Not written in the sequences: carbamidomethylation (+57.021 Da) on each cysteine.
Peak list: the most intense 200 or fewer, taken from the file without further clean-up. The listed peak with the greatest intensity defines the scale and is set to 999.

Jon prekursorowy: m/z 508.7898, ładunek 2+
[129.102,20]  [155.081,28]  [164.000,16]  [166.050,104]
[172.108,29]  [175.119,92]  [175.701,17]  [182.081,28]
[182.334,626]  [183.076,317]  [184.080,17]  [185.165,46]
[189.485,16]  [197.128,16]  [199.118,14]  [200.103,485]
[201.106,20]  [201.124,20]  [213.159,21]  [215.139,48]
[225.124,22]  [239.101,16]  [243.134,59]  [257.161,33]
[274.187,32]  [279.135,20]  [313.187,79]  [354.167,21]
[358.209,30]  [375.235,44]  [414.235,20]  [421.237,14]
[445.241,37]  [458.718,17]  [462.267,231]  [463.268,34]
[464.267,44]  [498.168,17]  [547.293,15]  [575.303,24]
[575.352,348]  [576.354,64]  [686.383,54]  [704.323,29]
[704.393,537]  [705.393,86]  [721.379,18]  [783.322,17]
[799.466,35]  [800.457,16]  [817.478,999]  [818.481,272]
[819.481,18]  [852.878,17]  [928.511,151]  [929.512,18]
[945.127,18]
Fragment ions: -
Peptide call: none found
Measured neutral mass: 1015.565 Da

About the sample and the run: Digest: trypsin. Instrument = Orbitrap Exploris 240.